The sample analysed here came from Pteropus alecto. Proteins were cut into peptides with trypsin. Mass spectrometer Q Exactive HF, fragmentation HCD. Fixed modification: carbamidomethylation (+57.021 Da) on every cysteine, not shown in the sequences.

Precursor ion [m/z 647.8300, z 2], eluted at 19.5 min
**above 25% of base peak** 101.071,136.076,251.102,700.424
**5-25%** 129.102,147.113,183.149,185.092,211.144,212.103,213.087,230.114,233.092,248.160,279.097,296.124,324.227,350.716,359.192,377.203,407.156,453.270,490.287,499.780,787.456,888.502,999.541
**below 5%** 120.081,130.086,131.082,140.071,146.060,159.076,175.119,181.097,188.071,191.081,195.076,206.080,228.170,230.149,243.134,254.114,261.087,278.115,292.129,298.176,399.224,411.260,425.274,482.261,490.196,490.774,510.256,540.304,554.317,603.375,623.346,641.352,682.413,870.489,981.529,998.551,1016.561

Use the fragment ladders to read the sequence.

The precursor appears at m/z 647.8300 with charge 2+; its neutral mass is 1293.645 Da.

Reading the y ions from the C-terminus, with water plus a proton (19.018) as the start:
y1 147.113: +128.095 = K
y2 248.160: +101.047 = T
y3 377.203: +129.043 = E
y4 490.287: +113.084 = L/I
y5 603.375: +113.088 = L/I
y6 700.424: +97.049 = P
y7 787.456: +87.032 = S
y8 888.502: +101.046 = T
y9 1016.561: +128.059 = Q
What remains between the final y ion and the whole peptide (MH+)? 278.09 = a mass that would fit D + Y, or F + M, or M + M(+15.99)

b series, reading in from the N-terminus, initial value a proton (1.007):
b2 279.097: +278.090 = a mass that would fit D + Y, or F + M, or M + M(+15.99)
b3 407.156: +128.059 = Q

Partial sequence: (278.090 Da)QTSPLLETK. I and L are not distinguished.

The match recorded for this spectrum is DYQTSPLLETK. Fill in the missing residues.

278.090: DY, 278.090 by calculation
Whole peptide: calculated 1293.645 Da, measured 1293.645.

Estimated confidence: 99%
Fragment ions: [(101.071, "Imm-Q"), (129.102, "y1-H2O"), (130.086, "y1-NH3"), (136.076, "Imm-Y"), (147.113, "y1"), (183.149, "int. PL-CO"), (185.092, "int. SP"), (211.144, "int. PL"), (212.103, "int. QT-H2O"), (230.114, "int. QT"), (230.149, "y2-H2O"), (243.134, "int. LE"), (248.160, "y2"), (251.102, "a2"), (261.087, "b2-H2O"), (279.097, "b2"), (292.129, "int. YQ"), (298.176, "int. SPL"), (324.227, "int. PLL"), (350.716, "y6²⁺"), (359.192, "y3-H2O"), (377.203, "y3"), (399.224, "int. TSPL"), (407.156, "b3"), (411.260, "int. SPLL"), (453.270, "int. PLLE"), (490.196, "b4-H2O"), (490.287, "y4"), (499.780, "y9-H2O²⁺"), (554.317, "int. PLLET"), (603.375, "y5"), (682.413, "y6-H2O"), (700.424, "y6"), (787.456, "y7"), (870.489, "y8-H2O"), (888.502, "y8"), (998.551, "y9-H2O"), (999.541, "y9-NH3"), (1016.561, "y9")]